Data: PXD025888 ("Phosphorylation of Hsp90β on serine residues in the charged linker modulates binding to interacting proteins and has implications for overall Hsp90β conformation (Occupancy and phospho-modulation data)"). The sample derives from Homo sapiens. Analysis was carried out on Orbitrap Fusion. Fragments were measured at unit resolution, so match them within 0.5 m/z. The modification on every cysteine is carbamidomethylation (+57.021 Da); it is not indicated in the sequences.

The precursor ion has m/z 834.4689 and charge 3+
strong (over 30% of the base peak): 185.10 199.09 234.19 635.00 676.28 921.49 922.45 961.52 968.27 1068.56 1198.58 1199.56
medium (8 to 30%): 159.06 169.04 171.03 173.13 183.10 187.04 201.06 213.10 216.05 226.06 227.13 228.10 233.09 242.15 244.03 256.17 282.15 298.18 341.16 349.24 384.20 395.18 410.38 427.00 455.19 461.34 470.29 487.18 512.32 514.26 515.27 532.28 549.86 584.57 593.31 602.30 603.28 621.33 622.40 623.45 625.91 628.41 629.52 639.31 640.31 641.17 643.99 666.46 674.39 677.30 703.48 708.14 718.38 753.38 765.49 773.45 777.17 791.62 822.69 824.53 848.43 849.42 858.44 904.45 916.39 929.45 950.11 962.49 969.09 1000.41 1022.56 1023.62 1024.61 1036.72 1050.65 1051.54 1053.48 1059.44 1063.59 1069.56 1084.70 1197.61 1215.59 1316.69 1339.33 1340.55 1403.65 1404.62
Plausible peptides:
1) IGYPK[Label:13C(6)15N(2)]PALLHSTFFPALQGAQTK[Label:13C(6)15N(2)] | 99%
Modified residues: a heavy SILAC label on K5 and a heavy SILAC label on K23
Elemental formula: C106[13C]12H181N25[15N]4O30
Precursor mass error: +1.4 ppm
Backbone bonds with an ion: 17 of 22
Observed mass: 2500.385 Da
Order taken from the database: I1-G2, P4-K5, P6-L8, T22-K23
Ions assigned:
- y9, 921.49
- y10, 1068.56
- b9, 961.52
- y9 iso1, 922.45
- b12-H2O++, 635.00
- y18++, 968.27
- b9 iso1, 962.49
- b10++, 549.86
- y5, 512.32
- y10-H2O or b20-H2O++, 1050.65
- b11++, 593.31
- y20++, 1084.70
- y7, 753.38
- y11, 1215.59
- y13, 1403.65
- y13 iso1, 1404.62
- y6, 640.31
- y8, 824.53
- y12, 1316.69
- y2, 256.17
- b8, 848.43
- b2, 171.03
- y4, 455.19
- b12++, 643.99
- y3, 384.20
- y9-NH3, 904.45
- y10 iso1, 1069.56
- b7-NH3, 718.38